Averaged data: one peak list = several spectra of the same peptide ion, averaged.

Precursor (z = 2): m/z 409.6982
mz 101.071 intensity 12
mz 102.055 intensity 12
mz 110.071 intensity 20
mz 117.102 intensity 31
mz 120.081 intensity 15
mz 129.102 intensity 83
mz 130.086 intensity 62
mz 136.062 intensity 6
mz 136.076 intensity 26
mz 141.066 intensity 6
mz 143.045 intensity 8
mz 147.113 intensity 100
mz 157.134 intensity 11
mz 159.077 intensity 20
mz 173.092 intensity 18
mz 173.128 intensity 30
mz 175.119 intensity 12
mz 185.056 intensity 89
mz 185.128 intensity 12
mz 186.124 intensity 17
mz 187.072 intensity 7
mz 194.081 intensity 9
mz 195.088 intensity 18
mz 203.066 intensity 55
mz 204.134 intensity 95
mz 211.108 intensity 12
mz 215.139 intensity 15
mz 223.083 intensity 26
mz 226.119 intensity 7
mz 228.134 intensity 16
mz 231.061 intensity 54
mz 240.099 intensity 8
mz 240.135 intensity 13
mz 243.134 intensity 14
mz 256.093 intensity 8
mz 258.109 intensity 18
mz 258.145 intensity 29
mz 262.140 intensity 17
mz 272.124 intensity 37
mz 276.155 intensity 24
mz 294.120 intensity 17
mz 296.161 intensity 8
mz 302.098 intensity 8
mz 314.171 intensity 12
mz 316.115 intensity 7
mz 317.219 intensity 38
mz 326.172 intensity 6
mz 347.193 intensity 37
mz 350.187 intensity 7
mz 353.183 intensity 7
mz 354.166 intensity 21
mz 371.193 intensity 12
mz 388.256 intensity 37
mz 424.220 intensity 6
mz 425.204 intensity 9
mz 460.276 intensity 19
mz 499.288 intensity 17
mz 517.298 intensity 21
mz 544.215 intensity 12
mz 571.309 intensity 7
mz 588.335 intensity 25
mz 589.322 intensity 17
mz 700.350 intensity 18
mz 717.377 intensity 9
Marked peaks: 147.113 = y1; 204.134 = y2; 317.219 = y3; 388.256 = y4; 517.298 = y5; 588.335 = y6; 231.061 = b2; 302.098 = b3; 129.102 = y1-H2O; 130.086 = y1-NH3; 186.124 = y2-H2O; 499.288 = y5-H2O; 571.309 = y6-NH3; 203.066 = a2; 272.124 = AEA internal; 296.161 = EAL-H2O internal; 314.171 = EAL internal; 316.115 = DAE internal; 371.193 = EALG internal; 102.055 = Imm-E
First choice: DDAEALGK - secure
Mods: none
Monoisotopic mass: 817.3818 Da
Matched intensity: 49%
Bonds covered: 6 of 7
Residues whose order the peaks leave open: none

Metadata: The sample was obtained from Escherichia coli. Fragmentation method: HCD.